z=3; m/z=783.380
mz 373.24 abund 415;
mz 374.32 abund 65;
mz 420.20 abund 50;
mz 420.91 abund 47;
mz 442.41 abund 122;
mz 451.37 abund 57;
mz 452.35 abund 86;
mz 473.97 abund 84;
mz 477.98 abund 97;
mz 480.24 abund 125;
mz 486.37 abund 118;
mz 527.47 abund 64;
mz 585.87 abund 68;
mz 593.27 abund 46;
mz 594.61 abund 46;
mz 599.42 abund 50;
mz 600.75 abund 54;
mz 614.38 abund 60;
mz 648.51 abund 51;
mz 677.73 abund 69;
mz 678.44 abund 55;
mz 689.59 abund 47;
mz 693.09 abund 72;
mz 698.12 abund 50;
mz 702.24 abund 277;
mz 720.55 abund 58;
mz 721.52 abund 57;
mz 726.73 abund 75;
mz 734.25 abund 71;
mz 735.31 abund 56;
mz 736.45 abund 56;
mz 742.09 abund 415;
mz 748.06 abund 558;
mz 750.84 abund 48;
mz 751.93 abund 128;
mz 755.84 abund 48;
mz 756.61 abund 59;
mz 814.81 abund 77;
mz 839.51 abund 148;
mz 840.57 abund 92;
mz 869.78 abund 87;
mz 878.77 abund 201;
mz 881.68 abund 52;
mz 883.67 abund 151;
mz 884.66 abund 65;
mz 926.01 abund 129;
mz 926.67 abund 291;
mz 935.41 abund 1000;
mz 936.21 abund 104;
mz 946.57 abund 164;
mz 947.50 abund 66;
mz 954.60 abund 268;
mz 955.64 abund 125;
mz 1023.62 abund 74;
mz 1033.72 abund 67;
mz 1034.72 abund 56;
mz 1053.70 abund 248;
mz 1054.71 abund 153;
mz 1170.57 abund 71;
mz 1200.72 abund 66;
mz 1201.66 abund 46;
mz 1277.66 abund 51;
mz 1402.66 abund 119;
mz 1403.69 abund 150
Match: unidentified
Neutral mass: 2347.118 Da

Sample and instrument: Material from Rattus rattus was analysed. Recorded for this sample: material: INS-1E insulinoma cells; strain: INS-1E. Proteins were digested with trypsin. Data were collected with CID fragmentation on LTQ Orbitrap Velos. Low-resolution MS/MS; allow 0.5 m/z on fragment masses.